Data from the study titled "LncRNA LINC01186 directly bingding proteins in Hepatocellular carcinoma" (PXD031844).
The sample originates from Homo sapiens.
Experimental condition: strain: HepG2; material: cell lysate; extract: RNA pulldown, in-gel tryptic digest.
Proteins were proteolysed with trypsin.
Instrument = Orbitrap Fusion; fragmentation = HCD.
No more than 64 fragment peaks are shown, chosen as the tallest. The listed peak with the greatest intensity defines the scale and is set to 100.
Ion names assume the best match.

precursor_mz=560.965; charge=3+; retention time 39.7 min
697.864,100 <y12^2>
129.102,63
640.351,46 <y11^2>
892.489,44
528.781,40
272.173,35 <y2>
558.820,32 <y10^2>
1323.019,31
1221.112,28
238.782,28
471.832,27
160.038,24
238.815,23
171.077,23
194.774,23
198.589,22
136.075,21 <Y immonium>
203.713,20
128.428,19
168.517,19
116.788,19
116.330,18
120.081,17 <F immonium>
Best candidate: ASKDYSGFRGNIIPR, 0.90
Calculated monoisotopic mass: 1679.8744 Da
Bond coverage: 4 of 14
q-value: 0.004
Protein match: La-related protein 4 (LARP4, Q71RC2)
Protein's organism: Homo sapiens
Order not fixed by the main ion series: A1-K3, S6-I13, P14-R15